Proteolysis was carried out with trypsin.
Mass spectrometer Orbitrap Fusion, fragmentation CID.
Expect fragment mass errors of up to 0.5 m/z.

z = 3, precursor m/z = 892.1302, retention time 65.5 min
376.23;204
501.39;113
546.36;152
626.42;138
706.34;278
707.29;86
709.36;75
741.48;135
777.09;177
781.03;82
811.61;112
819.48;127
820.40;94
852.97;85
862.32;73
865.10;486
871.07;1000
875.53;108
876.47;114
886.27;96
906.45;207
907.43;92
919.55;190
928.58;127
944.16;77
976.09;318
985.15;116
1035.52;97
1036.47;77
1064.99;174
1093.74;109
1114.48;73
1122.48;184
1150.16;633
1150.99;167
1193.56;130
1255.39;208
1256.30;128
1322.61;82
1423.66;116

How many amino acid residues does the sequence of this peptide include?
Peptide length = 19 residues.

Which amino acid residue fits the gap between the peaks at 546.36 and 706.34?
That is a gap of 159.98, so it matches cysteine (C) with carbamidomethylation (residue mass 160.03).

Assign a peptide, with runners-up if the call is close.
(+229.16)-M(+15.99)PHVQYIHTEASESLC(+57.02)GLK(+229.16) - confident

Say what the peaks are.
1150.16 [b18++] | 976.09 [b15-H2O++] | 706.34 [y4] | 906.45 [y6] | 376.23 [y1] | 1122.48 [y8] | 777.09 [b11++] | 1064.99 [b16++] | 546.36 [y3] | 626.42 [b8++] | 741.48 [b10++] | 1193.56 [y9] | 928.58 [b14++] | 819.48 [y5] | 985.15 [b15++] | 1423.66 [y11] | 501.39 [b6++] | 1093.74 [b17++] | 1035.52 [y7] | 886.27 [prec-H2O+++] | 907.43 [y6 isotope] | 707.29 [y4 isotope] | 1322.61 [y10] | 781.03 [y12++] | 1036.47 [y7 isotope] | 1114.48 [b7]

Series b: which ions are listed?
b6, b7, b8, b10, b11, b14, b15, b16, b17 and b18.

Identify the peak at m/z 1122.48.
What appears at m/z 1122.48 is y8, namely the last 8 residues (SESLCGLK), charge 1+.

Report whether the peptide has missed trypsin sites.
None.

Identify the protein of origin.
Metalloproteinase inhibitor 3 (TIMP3, P35625), residues 76 to 94.